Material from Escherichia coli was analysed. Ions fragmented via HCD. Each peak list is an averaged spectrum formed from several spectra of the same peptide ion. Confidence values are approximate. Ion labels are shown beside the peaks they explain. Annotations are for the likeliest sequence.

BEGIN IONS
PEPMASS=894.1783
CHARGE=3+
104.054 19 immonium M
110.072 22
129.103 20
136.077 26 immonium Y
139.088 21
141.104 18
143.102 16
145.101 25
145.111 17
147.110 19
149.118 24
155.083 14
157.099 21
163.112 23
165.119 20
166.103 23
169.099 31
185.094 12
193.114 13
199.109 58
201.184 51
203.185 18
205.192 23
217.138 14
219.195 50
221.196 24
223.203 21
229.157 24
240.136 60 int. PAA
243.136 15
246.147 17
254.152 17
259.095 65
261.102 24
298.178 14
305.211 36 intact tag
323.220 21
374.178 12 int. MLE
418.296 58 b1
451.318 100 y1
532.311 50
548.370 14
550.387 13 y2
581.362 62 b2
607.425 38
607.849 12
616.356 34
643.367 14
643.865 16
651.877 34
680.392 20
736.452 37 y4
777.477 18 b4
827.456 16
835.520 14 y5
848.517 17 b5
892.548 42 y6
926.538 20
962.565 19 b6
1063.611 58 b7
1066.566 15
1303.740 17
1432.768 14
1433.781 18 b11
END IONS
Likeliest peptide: [iTRAQ8plex]-LYPVANTPAAMLELGVEGVK[iTRAQ8plex]
Conf.: near certain, 99%
Modified residues: an iTRAQ 8-plex tag on the N-terminus and an iTRAQ 8-plex tag on K20
Monoisotopic mass: 2679.5131 Da
Intensity explained: 35%
Cleavages seen: 12 of 19
Protein match: Endonuclease III (nth, P0AB83)
Species: Escherichia coli